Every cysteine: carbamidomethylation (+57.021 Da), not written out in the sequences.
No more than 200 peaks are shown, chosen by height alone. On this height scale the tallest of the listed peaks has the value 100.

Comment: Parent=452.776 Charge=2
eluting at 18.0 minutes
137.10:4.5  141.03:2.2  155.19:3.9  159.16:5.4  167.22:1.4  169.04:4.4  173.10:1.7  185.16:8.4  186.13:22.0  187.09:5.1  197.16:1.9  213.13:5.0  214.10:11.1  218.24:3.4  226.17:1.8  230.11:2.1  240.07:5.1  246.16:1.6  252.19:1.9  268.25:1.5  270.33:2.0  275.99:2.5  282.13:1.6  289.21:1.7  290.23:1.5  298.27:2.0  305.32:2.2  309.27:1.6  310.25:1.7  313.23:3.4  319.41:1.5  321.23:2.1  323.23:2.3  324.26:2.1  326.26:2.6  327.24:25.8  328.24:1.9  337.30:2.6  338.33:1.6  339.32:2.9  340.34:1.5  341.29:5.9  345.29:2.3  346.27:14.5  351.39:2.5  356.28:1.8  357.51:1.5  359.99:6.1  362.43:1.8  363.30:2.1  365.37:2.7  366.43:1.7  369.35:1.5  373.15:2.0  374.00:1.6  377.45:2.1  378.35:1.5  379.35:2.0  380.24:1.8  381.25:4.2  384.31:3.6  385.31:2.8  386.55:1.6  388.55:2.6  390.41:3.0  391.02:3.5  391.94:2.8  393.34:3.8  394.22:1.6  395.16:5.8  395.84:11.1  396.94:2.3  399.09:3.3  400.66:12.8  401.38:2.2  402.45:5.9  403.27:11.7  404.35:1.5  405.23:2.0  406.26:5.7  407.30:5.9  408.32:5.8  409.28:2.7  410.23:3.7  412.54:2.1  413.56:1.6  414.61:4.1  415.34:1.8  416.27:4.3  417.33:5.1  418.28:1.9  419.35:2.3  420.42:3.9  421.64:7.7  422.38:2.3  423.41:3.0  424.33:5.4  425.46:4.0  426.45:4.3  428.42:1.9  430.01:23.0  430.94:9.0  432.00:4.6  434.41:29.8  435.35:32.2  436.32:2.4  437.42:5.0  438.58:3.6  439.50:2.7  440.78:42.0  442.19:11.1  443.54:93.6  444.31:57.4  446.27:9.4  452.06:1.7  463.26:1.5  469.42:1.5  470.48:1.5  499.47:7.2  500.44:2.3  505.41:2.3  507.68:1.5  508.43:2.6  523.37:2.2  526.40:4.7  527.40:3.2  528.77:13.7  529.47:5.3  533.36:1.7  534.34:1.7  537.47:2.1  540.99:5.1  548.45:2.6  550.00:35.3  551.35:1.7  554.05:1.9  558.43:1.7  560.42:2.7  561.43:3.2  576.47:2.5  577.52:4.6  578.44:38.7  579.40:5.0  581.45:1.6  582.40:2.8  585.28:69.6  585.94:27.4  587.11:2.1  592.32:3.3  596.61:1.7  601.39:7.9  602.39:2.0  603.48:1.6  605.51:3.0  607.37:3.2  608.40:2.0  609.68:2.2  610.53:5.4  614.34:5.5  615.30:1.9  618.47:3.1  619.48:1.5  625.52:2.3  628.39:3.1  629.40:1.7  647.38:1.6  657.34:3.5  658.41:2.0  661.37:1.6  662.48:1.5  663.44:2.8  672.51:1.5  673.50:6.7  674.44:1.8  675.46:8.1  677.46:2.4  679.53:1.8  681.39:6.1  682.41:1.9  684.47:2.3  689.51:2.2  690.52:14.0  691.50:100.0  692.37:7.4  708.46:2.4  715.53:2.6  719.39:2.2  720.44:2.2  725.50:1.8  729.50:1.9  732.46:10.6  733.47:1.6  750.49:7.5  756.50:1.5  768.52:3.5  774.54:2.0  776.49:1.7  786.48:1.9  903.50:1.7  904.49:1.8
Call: NVLK[Label:13C(6)15N(2)]DTAK[Label:13C(6)15N(2)] (prob. 0.99)
Formula: C26[13C]12H69N7[15N]4O13
Matched intensity: 30%
Source protein: Uncharacterized protein (NWMN_0622, A0A0H3K7E8)
Species: Staphylococcus aureus
Neutral mass: 903.537 Da
Order not shown by the fragments: D5-A7
Matched peaks:
- 155.19: y1
- 186.13: a2
- 214.10: b2
- 327.24: b3 or y3
- 346.27: y6++
- 395.84: y7++
- 442.19: y4
- 443.54: precursor-H2O++
- 446.27: b4-NH3
- 578.44: y5
- 579.40: y5 isotope
- 691.50: y6
- 692.37: y6 isotope
- 732.46: b7-H2O
- 750.49: b7

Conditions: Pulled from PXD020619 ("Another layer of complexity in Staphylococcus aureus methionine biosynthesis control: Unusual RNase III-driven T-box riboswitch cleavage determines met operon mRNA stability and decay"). Organism of origin: Staphylococcus aureus subsp. aureus str. Newman. Protease used: trypsin. Fragment ions were generated by CID. MS2 resolution: low (0.5 m/z tolerance).